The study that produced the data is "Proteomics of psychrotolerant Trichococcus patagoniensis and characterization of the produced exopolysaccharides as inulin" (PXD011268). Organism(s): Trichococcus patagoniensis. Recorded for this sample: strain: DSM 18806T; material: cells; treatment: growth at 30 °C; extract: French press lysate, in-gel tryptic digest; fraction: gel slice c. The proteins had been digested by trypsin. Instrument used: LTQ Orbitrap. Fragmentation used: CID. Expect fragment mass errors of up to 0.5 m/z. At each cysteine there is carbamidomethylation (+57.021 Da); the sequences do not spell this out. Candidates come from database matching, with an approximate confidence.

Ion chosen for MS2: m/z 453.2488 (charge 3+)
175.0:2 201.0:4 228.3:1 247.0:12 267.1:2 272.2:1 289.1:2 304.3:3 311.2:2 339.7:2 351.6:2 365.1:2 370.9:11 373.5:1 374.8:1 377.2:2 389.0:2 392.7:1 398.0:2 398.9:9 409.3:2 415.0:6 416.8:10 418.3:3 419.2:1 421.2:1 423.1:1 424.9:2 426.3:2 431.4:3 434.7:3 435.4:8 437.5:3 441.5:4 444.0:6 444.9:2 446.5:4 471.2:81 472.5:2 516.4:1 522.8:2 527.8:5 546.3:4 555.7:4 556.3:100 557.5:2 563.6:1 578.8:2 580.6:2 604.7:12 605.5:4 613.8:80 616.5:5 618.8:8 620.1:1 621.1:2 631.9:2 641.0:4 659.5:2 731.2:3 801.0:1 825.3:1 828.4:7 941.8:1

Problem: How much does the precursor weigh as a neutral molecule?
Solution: From (m/z − 1.00728) × 3 we get 1356.725 Da.

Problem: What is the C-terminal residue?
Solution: That is arginine (R).

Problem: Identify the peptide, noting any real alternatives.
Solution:
* MDGILPLWKER | very strong

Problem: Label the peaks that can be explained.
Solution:
ion	m/z
y6	828.4
y7^2	471.2
y9^2	556.3
y10^2	613.8
b2	247.0
b4	416.8
b7^2	370.9
y10-H2O^2	604.7

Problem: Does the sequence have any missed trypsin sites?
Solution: It contains 1, located after K9.

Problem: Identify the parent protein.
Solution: tRNA pseudouridine synthase B (truB, A0A2T5ILR4), residues 1 to 11.

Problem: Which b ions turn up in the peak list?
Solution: b2, b4 and b7.

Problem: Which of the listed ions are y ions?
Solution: y6, y7, y9 and y10.